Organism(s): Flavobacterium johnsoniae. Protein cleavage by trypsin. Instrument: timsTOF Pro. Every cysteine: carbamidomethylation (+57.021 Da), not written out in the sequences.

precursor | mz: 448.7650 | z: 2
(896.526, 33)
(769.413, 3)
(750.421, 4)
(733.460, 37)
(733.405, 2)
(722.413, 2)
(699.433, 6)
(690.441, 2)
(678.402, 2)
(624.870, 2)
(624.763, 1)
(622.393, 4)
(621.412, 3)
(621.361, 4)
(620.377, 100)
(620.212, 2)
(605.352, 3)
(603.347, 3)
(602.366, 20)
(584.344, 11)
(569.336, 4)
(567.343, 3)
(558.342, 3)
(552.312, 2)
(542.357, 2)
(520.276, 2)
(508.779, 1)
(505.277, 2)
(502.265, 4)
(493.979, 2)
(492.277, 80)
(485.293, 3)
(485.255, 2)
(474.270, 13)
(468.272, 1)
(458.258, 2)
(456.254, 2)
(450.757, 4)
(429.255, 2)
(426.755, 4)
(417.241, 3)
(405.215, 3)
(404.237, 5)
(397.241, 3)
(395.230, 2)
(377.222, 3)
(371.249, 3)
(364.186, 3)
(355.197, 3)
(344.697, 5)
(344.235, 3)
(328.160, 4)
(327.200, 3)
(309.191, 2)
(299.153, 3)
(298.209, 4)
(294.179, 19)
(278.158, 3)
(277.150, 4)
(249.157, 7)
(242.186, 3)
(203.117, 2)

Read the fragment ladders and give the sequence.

The precursor at m/z 448.7650, charge 2+, has a neutral mass of 895.515 Da.

y series, read from the C-terminus, starting from water plus a proton (19.018):
y2 294.179: +275.161 = a gap (could be F + K, in either order)
y3 395.230: +101.051 = T
y4 492.277: +97.047 = P
y5 620.377: +128.100 = K
y6 733.460: +113.083 = L/I
MH+ - last y ion: 163.06 = Y

b ladder, starting at 1.007 for a proton, read from the N-terminus:
b2 277.150: +276.143 = a gap (could be L/I + Y, in either order)
b? 603.347: +326.197 = an unassigned stretch
b? 750.421: +147.074 = F
Subtract the last b ion from the whole peptide (MH+, less water): 128.09 = K

The matched peptide is YLKPTFK, calculated mass 895.517 Da. These steps cannot tell L from I.

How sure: secure
Matched peaks: y2 = 294.179, y3 = 395.230, y4 = 492.277, y5 = 620.377, y6 = 733.460, b2 = 277.150, b5 = 603.347, b6 = 750.421, y3-H2O = 377.222, y4-H2O = 474.270, y5-H2O = 602.366, b6-NH3 = 733.405, a2 = 249.157, prec = 896.526, LK internal = 242.186, KPT-H2O internal = 309.191, KPT internal = 327.200